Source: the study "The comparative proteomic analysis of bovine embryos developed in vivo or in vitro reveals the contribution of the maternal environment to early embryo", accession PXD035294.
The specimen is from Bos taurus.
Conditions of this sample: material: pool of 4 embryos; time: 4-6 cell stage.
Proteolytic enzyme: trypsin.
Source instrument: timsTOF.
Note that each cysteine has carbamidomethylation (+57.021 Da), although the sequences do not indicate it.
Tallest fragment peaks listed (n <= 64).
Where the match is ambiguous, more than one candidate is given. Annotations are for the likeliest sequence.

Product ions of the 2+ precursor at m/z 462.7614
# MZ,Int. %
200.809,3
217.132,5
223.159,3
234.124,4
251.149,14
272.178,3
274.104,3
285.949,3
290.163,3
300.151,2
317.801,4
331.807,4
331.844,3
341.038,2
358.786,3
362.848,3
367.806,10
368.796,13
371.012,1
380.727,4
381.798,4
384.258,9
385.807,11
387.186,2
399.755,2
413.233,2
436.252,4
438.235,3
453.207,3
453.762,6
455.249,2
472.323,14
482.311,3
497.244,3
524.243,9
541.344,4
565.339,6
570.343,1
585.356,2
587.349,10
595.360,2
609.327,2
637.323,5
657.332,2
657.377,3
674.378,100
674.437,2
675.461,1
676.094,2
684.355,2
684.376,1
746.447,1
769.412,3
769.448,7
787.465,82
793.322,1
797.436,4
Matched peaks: 251.149 is b2+ | 274.104 is SDA internal | 384.258 is y3-NH3+ | 387.186 is LSDA internal | 453.207 is b4+ | 453.762 is precursor-H2O++ | 472.323 is y4+ | 524.243 is b5+ | 587.349 is y5+ | 637.323 is b6+ | 674.378 is y6+ | 769.448 is y7-H2O+ | 787.465 is y7+
Candidate: HLSDALLR
Probability correct: 99%
PTMs: none
Chemical formula: C40H69N13O12
Calculated monoisotopic mass: 923.5189 Da
Precursor error: -11.5 ppm
Matched intensity: 64%
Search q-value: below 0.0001
Protein's organism: Bos taurus
Precursor neutral mass: 923.508 Da
Order not shown by the fragments: L7-R8